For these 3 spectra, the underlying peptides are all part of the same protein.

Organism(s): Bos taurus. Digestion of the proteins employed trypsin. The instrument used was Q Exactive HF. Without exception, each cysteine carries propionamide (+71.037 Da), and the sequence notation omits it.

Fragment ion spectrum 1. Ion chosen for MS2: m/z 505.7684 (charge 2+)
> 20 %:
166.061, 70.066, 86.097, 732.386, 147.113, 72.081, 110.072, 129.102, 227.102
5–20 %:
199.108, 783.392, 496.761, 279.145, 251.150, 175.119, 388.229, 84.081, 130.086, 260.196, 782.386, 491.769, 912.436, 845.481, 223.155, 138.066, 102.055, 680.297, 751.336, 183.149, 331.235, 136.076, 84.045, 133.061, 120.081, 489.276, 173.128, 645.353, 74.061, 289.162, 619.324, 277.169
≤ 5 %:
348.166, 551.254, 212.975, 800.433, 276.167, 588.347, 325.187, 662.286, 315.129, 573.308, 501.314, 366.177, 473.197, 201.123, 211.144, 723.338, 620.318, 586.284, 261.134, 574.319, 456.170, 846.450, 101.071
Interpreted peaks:
ion	m/z
y1	147.113
y2	260.196
y3	331.235
y5	574.319
y6	645.353
y7	732.386
b1	166.061
b2	279.145
b3	366.177
b5	551.254
b6	680.297
b7	751.336
y1-H2O	129.102
y1-NH3	130.086
b2-H2O	261.134
b3-H2O	348.166
b6-H2O	662.286
a1	138.066
a2	251.150
a7	723.338
parent-H2O^2+	496.761
int IS-CO	173.128
int IS	201.123
int ANE	315.129
immonium E-H2O	84.045
immonium K-NH3	84.081
immonium L/I	86.097
immonium E	102.055
immonium H	110.072
Assignment: [Formyl]-HISANEALK, 0.85

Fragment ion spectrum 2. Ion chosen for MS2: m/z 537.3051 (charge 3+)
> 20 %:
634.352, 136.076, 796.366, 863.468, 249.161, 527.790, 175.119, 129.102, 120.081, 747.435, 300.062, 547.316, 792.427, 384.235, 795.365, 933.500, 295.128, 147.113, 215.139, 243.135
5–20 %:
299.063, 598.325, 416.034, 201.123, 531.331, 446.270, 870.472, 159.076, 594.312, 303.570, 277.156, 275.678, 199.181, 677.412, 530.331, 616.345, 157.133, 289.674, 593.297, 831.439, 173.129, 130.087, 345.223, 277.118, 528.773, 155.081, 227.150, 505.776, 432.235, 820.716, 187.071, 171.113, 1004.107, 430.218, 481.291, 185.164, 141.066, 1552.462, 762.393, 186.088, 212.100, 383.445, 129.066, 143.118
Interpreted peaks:
ion	m/z
y1	175.119
y3	345.223
y4	446.270
y5	547.316
y6	634.352
y7	747.435
y9	933.500
b3	384.235
b4	481.291
b5^2+	289.674
b6	677.412
b7	792.427
b8	863.468
b8^2+	432.235
y6-H2O	616.345
Assignment: LRNPPVN[Deamidated]AISTTVAR, 0.99

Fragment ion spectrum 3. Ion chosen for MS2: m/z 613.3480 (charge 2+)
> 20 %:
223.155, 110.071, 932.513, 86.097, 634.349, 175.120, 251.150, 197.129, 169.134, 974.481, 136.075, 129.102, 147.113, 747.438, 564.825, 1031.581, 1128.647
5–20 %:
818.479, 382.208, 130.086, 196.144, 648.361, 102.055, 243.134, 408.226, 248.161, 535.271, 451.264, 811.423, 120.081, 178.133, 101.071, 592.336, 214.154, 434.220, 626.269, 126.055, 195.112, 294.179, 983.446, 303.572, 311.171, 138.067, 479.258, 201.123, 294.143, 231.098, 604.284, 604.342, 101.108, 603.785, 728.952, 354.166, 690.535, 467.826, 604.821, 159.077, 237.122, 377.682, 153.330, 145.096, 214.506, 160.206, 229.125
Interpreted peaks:
ion	m/z
y1	175.120
y6	634.349
y7	747.438
y8	818.479
y9	932.513
y10	1031.581
y11	1128.647
y11^2+	564.825
b2	195.112
b3	294.179
b4	408.226
b5	479.258
b6	592.336
y2-NH3	229.125
a5	451.264
parent-H2O^2+	604.342
int PVN	311.171
int PVNA	382.208
immonium L/I	86.097
Assignment: PPVNAISTTVAR, 0.99

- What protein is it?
  Peroxisomal bifunctional enzyme (EHHADH, A0AAA9SND8).

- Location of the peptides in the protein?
  LRNPPVNAISTTVAR (16-30), PPVNAISTTVAR (19-30), HISANEALK (157-165).

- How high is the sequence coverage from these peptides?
  In residues: 24 of 723, or 3%.